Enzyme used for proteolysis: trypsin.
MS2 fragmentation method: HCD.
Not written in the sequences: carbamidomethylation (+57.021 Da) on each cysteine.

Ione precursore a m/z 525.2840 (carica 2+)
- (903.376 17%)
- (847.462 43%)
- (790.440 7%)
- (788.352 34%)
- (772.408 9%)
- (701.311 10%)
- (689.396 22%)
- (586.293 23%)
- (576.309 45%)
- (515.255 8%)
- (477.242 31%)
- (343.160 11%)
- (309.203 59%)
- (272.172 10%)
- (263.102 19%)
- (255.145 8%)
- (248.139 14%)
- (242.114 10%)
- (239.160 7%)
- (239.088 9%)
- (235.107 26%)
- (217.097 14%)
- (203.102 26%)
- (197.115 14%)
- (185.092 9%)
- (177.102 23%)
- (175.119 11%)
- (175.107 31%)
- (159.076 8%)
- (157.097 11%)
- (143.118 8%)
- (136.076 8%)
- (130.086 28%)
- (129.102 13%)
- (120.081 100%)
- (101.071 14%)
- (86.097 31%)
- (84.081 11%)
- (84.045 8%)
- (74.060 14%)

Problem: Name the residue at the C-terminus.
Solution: Residue: arginine (R).

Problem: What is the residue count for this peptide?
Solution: Its length is 10 residues.

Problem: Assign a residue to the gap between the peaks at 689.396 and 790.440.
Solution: That is a gap of 101.044, so it matches threonine (T) (residue mass 101.048).

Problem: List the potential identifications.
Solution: TTGTIVSSQR, 0.99

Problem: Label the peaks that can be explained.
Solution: 576.309 = y5, 847.462 = y8, 477.242 = y4, 175.107 = a2, 86.097 = immonium L/I, 203.102 = b2, 689.396 = y6, 101.071 = immonium Q, 74.060 = a1, 175.119 = y1, 343.160 = b4-H2O, 242.114 = b3-H2O, 185.092 = b2-H2O, 84.045 = immonium Q-NH3, 790.440 = y7

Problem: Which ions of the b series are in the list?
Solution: b2.